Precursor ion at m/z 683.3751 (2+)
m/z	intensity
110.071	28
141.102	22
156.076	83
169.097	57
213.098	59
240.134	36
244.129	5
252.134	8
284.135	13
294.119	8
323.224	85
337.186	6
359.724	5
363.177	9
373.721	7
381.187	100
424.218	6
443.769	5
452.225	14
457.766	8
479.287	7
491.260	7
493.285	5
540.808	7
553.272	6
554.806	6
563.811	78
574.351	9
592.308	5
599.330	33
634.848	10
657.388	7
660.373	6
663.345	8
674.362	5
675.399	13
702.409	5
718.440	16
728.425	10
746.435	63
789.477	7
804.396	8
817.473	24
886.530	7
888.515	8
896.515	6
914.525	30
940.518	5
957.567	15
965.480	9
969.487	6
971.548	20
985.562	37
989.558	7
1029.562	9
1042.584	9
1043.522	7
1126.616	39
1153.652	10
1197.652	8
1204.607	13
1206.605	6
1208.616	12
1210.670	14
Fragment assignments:
y1 +H	156.076
y2 +G	213.098
y3 +A	284.135
y4 +P	381.187
y5 +A	452.225
y6 +T	553.272
b7	914.525
b8 +A	985.562
b10 +PA	1153.652
b11 +G	1210.670
y4-H2O	363.177
y9-H2O	804.396
b7-H2O	896.515
a7	886.530
a8	957.567
internal AAP	240.134
imm. H	110.071
Assignment: [+304.2071]-PAAPATTAPAGH [very high]
Modifications: a TMTpro tag on the N-terminus
Chemical formula: C54[13C]7H97N15[15N]2O18
Error: -1.2 ppm
Bonds covered: 6 of 11
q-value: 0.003
Species: Bdellovibrio bacteriovorus
Neutral mass: 1364.736 Da
Termini: one end was not made by the enzyme
Stretches of unproven order: P1-T6

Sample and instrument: Enzyme used for proteolysis: trypsin. The spectra were recorded on Orbitrap Fusion Lumos.